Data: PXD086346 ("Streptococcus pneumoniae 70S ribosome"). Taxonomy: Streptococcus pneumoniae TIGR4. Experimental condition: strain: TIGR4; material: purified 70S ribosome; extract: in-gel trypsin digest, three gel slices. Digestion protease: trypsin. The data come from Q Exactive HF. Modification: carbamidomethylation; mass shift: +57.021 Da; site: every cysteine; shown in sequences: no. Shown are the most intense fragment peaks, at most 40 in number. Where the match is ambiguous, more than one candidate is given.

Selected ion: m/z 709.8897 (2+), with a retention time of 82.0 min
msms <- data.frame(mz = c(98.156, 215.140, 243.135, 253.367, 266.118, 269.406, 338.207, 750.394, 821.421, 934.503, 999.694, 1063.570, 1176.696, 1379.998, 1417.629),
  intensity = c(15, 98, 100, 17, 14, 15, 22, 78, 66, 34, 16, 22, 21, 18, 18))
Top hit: EIIEIAPLAYMR, probability 90%
PTMs: none | Mass error: +0.7 ppm | Bond coverage: 5 of 11 | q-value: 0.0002 | Protein's organism: Streptococcus pneumoniae | Residues the ladder does not order: E1-I2, P7-R12
Annotated peaks: 750.394 y6, 821.421 y7, 934.503 y8, 1063.570 y9, 243.135 b2, 338.207 b3-H2O, 215.140 a2